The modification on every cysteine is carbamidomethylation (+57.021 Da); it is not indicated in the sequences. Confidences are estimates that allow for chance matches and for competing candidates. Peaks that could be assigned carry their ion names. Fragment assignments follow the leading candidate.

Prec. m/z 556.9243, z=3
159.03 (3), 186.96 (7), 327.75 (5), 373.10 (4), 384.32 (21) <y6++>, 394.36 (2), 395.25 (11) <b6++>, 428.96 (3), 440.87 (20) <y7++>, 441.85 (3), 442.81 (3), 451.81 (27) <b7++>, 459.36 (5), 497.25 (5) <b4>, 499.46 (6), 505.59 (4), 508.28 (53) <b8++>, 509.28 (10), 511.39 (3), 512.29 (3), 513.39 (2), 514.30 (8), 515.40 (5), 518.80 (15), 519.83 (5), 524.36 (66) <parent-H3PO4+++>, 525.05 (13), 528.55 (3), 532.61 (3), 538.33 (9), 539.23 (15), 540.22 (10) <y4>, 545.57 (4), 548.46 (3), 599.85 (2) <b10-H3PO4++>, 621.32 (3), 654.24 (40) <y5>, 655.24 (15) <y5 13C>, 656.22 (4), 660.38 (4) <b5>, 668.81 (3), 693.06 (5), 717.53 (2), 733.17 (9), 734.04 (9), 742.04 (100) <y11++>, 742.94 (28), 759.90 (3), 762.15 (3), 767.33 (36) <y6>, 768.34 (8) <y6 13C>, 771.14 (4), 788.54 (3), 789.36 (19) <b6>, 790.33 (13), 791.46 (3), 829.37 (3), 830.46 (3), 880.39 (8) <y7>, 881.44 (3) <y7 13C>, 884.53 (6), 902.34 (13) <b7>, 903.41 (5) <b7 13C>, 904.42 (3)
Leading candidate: SVFYYEILNS[+79.9663]PEK (almost certain)
Modified residues: phosphorylation on S10
Mass error: +1.6 ppm
Matched intensity: 65%
Cleavages seen: 7 of 12
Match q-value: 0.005
Measured neutral mass: 1667.751 Da

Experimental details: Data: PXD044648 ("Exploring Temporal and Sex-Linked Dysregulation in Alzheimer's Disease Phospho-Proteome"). Sample origin: Mus musculus. Experimental condition: material: hippocampus; time: 9 months of age; extract: TiO2-enriched phosphopeptides. Digestion was done with trypsin. Fragment spectra were generated by CID and measured on LTQ Orbitrap Elite. Fragment tolerance: 0.5 m/z.